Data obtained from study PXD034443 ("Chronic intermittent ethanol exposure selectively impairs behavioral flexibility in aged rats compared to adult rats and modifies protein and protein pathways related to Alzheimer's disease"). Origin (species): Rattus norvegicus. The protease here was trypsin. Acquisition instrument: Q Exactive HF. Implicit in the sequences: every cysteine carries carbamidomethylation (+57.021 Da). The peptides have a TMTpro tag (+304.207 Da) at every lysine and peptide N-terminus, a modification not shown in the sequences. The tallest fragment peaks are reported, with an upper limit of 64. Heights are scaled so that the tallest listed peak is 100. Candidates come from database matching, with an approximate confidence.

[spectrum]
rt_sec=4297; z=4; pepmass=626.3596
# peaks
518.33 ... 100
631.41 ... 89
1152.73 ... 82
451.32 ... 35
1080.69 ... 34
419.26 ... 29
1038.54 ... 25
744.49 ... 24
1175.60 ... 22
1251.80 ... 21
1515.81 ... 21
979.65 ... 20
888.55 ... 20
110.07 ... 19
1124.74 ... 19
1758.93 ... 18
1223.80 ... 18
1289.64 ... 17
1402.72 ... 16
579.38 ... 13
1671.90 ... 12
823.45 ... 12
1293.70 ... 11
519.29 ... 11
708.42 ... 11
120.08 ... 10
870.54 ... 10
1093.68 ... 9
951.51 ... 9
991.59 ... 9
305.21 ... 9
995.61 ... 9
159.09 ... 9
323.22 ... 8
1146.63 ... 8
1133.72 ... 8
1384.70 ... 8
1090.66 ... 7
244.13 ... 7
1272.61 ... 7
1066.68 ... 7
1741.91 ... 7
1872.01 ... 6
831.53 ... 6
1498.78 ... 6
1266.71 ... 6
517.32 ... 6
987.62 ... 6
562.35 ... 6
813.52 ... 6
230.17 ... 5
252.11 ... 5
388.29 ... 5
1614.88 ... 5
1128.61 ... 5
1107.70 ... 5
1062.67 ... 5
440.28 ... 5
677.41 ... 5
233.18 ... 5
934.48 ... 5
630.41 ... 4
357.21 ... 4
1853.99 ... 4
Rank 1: NVLLSGVLLNHSQDEQK
Conf.: 0.99
Alternative assignments: n/a
Formula: C97[13C]14H186N26[15N]4O34; Calculated monoisotopic mass: 2501.4099 Da; Error: -0.2 ppm; Explained intensity: 63%; Cleavages seen: 16 of 16; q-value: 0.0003; Protein match: D-ribitol-5-phosphate cytidylyltransferase (Crppa, Q5S6T3); Taxon: Rattus norvegicus; Neutral mass: 2501.409 Da
Matched peaks: 110.07 imm. H; 244.13 SGV internal; 252.11 NH internal; 305.21 cleaved tag; 357.21 LSGV internal; 419.26 b1; 451.32 y1; 518.33 b2; 562.35 y2-17; 579.38 y2; 631.41 b3; 708.42 y3; 744.49 b4; 813.52 b5-18; 823.45 y4; 831.53 b5; 870.54 b6-18; 888.55 b6; 934.48 y5-17; 951.51 y5; 987.62 b7; 1038.54 y6; 1175.60 y7; 1272.61 y8-17; 1289.64 y8; 1384.70 y9-18; 1402.72 y9; 1498.78 y10-17; 1515.81 y10; 1614.88 y11; 1671.90 y12; 1741.91 y13-17; 1758.93 y13; 1853.99 y14-18; 1872.01 y14